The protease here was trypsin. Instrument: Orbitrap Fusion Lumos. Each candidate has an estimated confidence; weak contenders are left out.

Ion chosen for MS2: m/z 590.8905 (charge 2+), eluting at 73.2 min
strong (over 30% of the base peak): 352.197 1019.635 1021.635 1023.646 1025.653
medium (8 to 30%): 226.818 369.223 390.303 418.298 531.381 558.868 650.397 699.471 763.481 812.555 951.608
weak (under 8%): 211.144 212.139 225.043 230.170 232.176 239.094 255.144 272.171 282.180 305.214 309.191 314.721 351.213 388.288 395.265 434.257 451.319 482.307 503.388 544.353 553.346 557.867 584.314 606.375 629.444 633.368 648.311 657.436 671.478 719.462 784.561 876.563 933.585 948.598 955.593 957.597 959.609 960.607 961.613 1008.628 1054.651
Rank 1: [TMTpro]-ILPALPPR
Conf.: firm, 99%
Also possible: none found
PTMs: a TMTpro tag on the N-terminus; Precursor mass error: +0.0 ppm; Share of listed intensity explained: 42%; Bonds covered: 6 of 7; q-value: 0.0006; Residues the ladder does not order: P7-R8
Fragment matches: y2 (272.171); y3 (369.223); y4 (482.307); y5 (553.346); y6 (650.397); y7 (763.481); b1 (418.298); b2 (531.381); b4 (699.471); b5 (812.555); y2-17 (255.144); y3-18 (351.213); y3-17 (352.197); y6-17 (633.368); a1 (390.303); a2 (503.388); a4 (671.478); a5 (784.561); int LPA (282.180); int LPAL (395.265); intact tag (305.214)